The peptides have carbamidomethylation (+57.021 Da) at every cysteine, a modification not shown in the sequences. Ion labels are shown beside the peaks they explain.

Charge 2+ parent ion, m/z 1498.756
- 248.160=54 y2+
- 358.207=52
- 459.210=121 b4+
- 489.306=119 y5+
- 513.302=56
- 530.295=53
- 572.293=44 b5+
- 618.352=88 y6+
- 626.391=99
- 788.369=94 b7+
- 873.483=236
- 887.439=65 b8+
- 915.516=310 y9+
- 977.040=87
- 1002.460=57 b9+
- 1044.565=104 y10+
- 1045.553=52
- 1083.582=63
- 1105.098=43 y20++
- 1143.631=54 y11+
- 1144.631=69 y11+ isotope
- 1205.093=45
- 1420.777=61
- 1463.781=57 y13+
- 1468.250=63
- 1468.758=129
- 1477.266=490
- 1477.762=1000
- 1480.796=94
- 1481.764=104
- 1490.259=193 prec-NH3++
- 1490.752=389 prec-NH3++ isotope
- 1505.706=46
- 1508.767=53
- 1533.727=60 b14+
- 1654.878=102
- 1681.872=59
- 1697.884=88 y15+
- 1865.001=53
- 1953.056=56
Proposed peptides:
- ISEELTDVDSPLPHYR(cit)VEPSLEGALTK, 90%
Formula: C132H210N32O47
Theoretical neutral mass: 2995.5026 Da
From protein: Ermin (ERMN, Q8TAM6)
Species: Homo sapiens

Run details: Sampled organism(s): Homo sapiens. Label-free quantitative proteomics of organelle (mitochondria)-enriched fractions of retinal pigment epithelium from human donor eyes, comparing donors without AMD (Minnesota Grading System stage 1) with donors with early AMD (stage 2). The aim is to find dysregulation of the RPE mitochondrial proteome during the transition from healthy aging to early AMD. The sample: material: retinal pigment epithelium, organelle-enriched fraction; clinical group: early AMD (Minnesota Grading System stage 2). The digesting enzyme was trypsin. Which instrument? Orbitrap Fusion Lumos.